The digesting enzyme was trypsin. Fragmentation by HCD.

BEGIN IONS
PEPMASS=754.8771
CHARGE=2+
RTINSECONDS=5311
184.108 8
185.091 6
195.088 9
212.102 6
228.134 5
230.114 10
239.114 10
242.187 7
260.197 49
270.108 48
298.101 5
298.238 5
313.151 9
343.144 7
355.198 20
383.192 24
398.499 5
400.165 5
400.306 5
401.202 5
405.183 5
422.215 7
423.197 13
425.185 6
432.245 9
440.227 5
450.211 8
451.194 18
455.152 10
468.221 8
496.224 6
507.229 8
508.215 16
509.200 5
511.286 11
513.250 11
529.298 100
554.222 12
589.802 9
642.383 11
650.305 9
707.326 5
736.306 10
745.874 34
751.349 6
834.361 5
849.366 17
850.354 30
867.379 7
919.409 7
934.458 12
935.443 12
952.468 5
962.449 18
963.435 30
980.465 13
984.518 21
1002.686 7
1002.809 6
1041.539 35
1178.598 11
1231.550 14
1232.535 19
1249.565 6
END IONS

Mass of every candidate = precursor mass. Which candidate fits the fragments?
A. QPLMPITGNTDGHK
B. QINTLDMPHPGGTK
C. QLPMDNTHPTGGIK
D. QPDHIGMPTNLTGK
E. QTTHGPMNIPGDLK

E
Totals of matched b and y ions: 0 for A, 0 for B, 3 for C, 0 for D and 13 for E.

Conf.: very high
Interpreted peaks:
- 529.298: y5
- 260.197: y2
- 270.108: int(PGD)
- 1041.539: y10
- 745.874: p-H2O(2+)
- 963.435: b9-NH3
- 850.354: b8-NH3
- 383.192: int(IPGD)
- 984.518: y9
- 1232.535: b12-NH3
- 962.449: b9-H2O
- 451.194: b4-NH3
- 849.366: b8-H2O
- 508.215: b5-NH3
- 1231.550: b12-H2O
- 980.465: b9
- 511.286: y5-H2O
- 1178.598: y11
- 642.383: y6
- 239.114: int(TH)
- 230.114: b2
- 736.306: b7-NH3
- 432.245: y4
- 195.088: int(HG)
- 589.802: y11(2+)
- 313.151: b3-H2O
- 450.211: b4-H2O
- 468.221: b4
- 507.229: b5-H2O
- 867.379: b8
- 343.144: int(PMN)
- 242.187: y2-H2O
- 425.185: b8-H2O(2+)
- 1249.565: b12
- 212.102: b2-H2O
- 440.227: a4
- 228.134: int(NI)
- 952.468: a9
- 400.165: int(GPMN)